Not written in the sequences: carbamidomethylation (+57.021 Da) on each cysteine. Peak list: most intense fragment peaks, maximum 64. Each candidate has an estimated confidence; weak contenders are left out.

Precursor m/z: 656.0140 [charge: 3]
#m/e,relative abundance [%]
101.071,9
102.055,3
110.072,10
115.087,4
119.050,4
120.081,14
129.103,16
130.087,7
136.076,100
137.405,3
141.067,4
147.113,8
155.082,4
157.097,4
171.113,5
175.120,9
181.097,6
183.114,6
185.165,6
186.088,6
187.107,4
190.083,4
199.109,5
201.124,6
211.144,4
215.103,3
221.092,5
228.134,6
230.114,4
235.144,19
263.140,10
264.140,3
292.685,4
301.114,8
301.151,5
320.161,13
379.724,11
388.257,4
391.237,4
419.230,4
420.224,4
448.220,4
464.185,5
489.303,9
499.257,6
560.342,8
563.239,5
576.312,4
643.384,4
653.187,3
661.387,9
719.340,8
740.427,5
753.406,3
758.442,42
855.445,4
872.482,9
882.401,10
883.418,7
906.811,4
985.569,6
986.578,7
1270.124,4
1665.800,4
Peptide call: VGYVDGQYVLNPTATQLK 99%
PTMs: none
Elemental formula: C89H140N22O28
Theoretical neutral mass: 1965.0207 Da
Matched intensity: 73%
Protein match: Polyribonucleotide nucleotidyltransferase (pnp, Q7WCQ0)
Location: 154-171
Organism: Bordetella bronchiseptica
Observed mass: 1965.020 Da
Interpreted peaks: 147.11 is y1 | 388.26 is y3 | 489.30 is y4 | 560.34 is y5 | 661.39 is y6 | 758.44 is y7 | 379.72 is y7^2 | 872.48 is y8 | 985.57 is y9 | 157.10 is b2 | 320.16 is b3 | 419.23 is b4 | 719.34 is b7 | 882.40 is b8 | 130.09 is y1-NH3 | 643.38 is y6-H2O | 740.43 is y7-H2O | 129.10 is a2 | 391.24 is a4 | 171.11 is internal-PT-CO | 181.10 is internal-PT-H2O | 186.09 is internal-GQ | 187.11 is internal-VD-CO | 199.11 is internal-PT | 215.10 is internal-VD | 221.09 is internal-GY | 228.13 is internal-LN | 230.11 is internal-TQ | 235.14 is internal-YV-CO | 263.14 is internal-YV | 301.11 is internal-DGQ | 301.15 is internal-ATQ | 448.22 is internal-GQYV | 101.07 is Q immonium | 136.08 is Y immonium | 986.58 is y9+i

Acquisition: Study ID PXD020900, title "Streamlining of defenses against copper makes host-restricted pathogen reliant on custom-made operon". Organism of origin: Bordetella bronchiseptica. The study examines how Bordetella species cope with copper excess. Bacteria grown in Stainer-Scholte medium with or without 2 mM CuSO4 were analysed by shotgun proteomics of soluble and insoluble fractions to find copper-induced proteins. Recorded for this sample: material: cells; medium: Stainer-Scholte medium. Peptides were produced with trypsin as the protease. The instrument was Q Exactive.